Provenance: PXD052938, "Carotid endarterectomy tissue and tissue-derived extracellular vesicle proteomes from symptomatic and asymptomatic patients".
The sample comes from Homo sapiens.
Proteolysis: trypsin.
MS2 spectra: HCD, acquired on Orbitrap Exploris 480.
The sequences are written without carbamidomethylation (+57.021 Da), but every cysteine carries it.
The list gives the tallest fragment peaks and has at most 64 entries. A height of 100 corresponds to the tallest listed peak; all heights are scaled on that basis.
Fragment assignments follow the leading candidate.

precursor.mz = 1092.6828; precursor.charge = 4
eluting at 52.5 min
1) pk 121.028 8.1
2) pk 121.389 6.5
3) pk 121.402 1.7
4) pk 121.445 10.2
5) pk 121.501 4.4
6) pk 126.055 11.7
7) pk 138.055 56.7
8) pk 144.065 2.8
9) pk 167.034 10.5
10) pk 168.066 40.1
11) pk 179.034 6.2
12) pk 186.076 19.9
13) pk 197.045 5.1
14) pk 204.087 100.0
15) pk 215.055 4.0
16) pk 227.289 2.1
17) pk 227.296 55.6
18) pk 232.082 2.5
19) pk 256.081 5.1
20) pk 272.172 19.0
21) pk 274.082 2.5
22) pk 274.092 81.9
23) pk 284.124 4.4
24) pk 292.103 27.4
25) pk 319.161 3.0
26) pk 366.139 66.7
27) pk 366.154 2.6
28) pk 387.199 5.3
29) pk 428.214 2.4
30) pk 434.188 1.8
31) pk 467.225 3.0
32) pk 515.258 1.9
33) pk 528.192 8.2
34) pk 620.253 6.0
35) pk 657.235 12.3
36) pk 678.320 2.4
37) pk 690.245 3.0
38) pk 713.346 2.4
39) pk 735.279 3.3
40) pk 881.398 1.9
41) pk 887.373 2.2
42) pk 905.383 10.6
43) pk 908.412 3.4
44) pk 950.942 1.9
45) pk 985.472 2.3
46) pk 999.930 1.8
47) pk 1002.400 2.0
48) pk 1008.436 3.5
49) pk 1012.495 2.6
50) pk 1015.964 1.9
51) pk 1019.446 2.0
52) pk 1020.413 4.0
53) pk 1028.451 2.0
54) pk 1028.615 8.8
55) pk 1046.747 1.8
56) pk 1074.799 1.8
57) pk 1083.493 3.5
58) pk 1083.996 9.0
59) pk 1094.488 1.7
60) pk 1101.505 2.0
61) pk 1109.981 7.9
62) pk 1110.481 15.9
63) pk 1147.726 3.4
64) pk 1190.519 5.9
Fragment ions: 272.172 (y2 +PR) | 387.199 (y3 +D) | 515.258 (y4 +Q) | 678.320 (y5 +Y) | 908.412 (y7 +TE) | 1094.488 (y8 +W) | 1190.519 (y9-H2O) | 138.055 (oxonium HexNAc fragment) | 144.065 (oxonium HexNAc fragment) | 168.066 (oxonium HexNAc-2H2O) | 186.076 (oxonium HexNAc-H2O) | 204.087 (oxonium HexNAc) | 274.092 (oxonium NeuAc-H2O) | 292.103 (oxonium NeuAc) | 366.139 (oxonium HexHexNAc) | 528.192 (oxonium Hex2HexNAc) | 657.235 (oxonium HexHexNAcNeuAc) | 1008.436 (Y0++) | 1109.981 (Y1++) | 1110.481 (Y1++ isotope)
Match: VAYSNDSANWTEYQDPR plus an N-glycan near 2352 Da; its composition is open (prob. 90%)